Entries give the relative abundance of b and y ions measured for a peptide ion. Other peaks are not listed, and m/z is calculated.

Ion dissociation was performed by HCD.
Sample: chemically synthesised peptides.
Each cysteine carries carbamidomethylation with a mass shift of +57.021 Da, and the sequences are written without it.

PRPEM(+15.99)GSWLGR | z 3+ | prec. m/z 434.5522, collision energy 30
173.116 2 y3^2
175.119 49 y1
232.140 73 y2
240.632 14 b4^2
254.161 54 b2
266.156 7 y4^2
314.150 20 b5^2
342.660 17 b6^2
345.224 100 y3
386.176 9 b7^2
480.257 55 b4
524.748 4 y9^2
531.304 86 y4
602.798 8 y10^2
618.336 23 y5
627.292 7 b5
675.357 42 y6
684.313 13 b6
771.345 12 b7

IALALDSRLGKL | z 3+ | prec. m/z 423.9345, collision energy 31
132.102 12 y1
185.128 100 b2
260.197 4 y2
298.213 6 b3
317.218 2 y3
337.221 14 y6^2
369.250 2 b4
394.735 9 y7^2
451.277 24 y8^2
486.795 39 y9^2
543.338 22 y10^2
578.856 9 y11^2
586.404 2 y5
673.436 30 y6
788.462 49 y7
901.547 38 y8
972.584 36 y9

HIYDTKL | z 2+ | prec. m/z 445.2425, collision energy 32
132.102 10 y1
251.150 100 b2
260.197 21 y2
361.245 24 y3
379.695 2 b6^2
414.214 14 b3
476.271 4 y4
529.241 53 b4
630.288 14 b5
639.335 14 y5
752.419 5 y6
758.383 3 b6

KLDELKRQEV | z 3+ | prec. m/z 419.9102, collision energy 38
118.086 33 y1
242.186 10 b2
330.195 11 y5^2
386.737 30 y6^2
486.256 11 b4
508.772 28 y8^2
531.289 69 y4
565.314 14 y9^2
659.383 100 y5
772.468 56 y6
901.510 45 y7
1016.537 44 y8

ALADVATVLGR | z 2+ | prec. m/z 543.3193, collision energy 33
175.119 4 y1
185.128 72 b2
232.140 10 y2
256.166 12 b3
345.224 13 y3
371.193 20 b4
444.293 12 y4
470.261 6 b5
541.298 2 b6
545.341 43 y5
616.378 100 y6
715.446 39 y7
830.473 53 y8
901.510 100 y9

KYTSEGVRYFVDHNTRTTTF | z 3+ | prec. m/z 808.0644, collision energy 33
166.086 9 y1
267.134 4 y2
292.166 20 b2
393.213 6 b3
461.243 3 b8^2
480.245 1 b4
489.244 12 y8^2
546.757 3 y9^2
609.288 3 b5
616.309 4 b10^2
625.330 3 y5
665.843 3 b11^2
723.357 12 b12^2
726.378 10 y6
765.378 4 b7
791.886 6 b13^2
829.408 4 y13^2
840.421 22 y7
848.908 1 b14^2
878.942 1 y14^2
899.431 4 b15^2
907.453 26 y15^2
971.974 9 y16^2
977.480 68 y8
1015.490 33 y17^2
1066.014 100 y18^2
1092.507 10 y9
1147.545 71 y19^2
1191.575 3 y10
1445.706 3 b12

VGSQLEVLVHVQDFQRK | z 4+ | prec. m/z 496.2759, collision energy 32
147.113 9 y1
157.097 29 b2
244.129 6 b3
289.674 27 y4^2
303.214 4 y2
353.189 6 y8^3
372.188 14 b4
386.212 9 y9^3
411.217 3 y6^2
423.907 7 y10^3
431.272 9 y3
456.930 8 y11^3
460.751 10 y7^2
485.272 9 b5
529.281 93 y8^2
578.341 24 y4
578.815 51 y9^2
614.314 11 b6
635.357 86 y10^2
684.891 100 y11^2
693.368 18 y5
713.383 4 b7
749.412 87 y12^2
805.954 86 y13^2
821.426 38 y6
869.984 5 y14^2
920.495 46 y7
1057.554 33 y8
1156.622 12 y9

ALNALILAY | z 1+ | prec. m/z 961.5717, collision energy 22
299.171 5 b3
370.208 17 b4
479.286 4 y4
483.293 62 b5
592.370 2 y5
596.377 100 b6
709.461 53 b7
780.498 62 b8